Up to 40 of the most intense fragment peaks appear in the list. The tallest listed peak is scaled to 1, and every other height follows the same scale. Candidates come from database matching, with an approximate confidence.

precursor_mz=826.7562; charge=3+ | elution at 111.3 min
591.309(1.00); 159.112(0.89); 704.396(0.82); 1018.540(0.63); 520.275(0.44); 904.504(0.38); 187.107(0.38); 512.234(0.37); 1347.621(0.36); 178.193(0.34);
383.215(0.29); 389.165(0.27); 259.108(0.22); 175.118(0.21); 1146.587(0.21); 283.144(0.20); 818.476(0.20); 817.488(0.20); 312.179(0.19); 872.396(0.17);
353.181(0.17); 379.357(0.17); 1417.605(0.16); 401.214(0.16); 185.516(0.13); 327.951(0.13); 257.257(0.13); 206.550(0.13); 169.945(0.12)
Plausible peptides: {"SVSDLADKLSTDDLNSLIAHAHR": "firm"}
Modified residues: none; Theoretical neutral mass: 2477.2510 Da; Precursor error: -1.7 ppm; Share of listed intensity explained: 69%; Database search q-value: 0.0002; Protein's organism: Homo sapiens; Measured neutral mass: 2477.247 Da; Specificity: one end was not made by the enzyme; Order not fixed by the main ion series: S1-V2, S3-D4, L5-D13
Marked peaks: a2 (159.11) | y1 (175.12) | b2 (187.11) | y2 (312.18) | y3 (383.22) | b4 (389.17) | y4 (520.28) | y5 (591.31) | y6 (704.40) | y7 (817.49) | y8 (904.50) | y9 (1018.54) | y21 2+ (1146.59) | b13 (1347.62)

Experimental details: Species: Homo sapiens. Conditions of this sample: material: retinal pigment epithelium, organelle-enriched fraction; clinical group: early AMD (Minnesota Grading System stage 2). Proteins were cut into peptides with trypsin. Instrument = Orbitrap Fusion Lumos.